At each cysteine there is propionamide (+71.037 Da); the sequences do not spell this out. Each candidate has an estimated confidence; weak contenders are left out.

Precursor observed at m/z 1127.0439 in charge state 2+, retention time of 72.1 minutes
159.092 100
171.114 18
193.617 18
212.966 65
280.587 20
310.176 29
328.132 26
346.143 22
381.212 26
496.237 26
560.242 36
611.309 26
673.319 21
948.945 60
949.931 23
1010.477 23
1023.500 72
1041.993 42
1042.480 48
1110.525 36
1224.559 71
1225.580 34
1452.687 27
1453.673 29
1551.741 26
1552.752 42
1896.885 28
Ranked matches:
* AVWPTM[Oxidation]VDINSPDSLTEAYK | 0.95
Elemental formula: C100H153N23O34S
Precursor error: +2.7 ppm
Share of listed intensity explained: 71%
Cleavages seen: 10 of 19
Protein match: Peroxisomal acyl-coenzyme A oxidase 1 (ACOX1, Q3SZP5)
Residues: 469-488
Specificity: one end was not made by the enzyme
Residues the ladder does not order: A1-V2, P4-M6, D8-I9, P12-L15, T16-E17, Y19-K20
Fragment matches:
159.09 Imm-W
171.11 b2
310.18 y2
328.13 int. PTM[Oxidation]-18
346.14 int. PTM[Oxidation]
381.21 y3
560.24 int. PTM[Oxidation]VD
611.31 y5
673.32 int. PTM[Oxidation]VDI
948.95 y17(2+)
1023.50 y9
1041.99 y18(2+)
1110.53 y10
1224.56 y11
1452.69 y13
1551.74 y14
1552.75 y14 iso1
1896.89 y17

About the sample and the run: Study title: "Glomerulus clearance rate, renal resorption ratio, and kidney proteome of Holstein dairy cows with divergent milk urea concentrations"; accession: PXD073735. The analysed material came from Bos taurus. The sample: strain: German Holstein; material: kidney cortex and medulla; medium: total mixed ration, 15% crude protein. Digestion protease: trypsin. Data were collected on Q Exactive HF.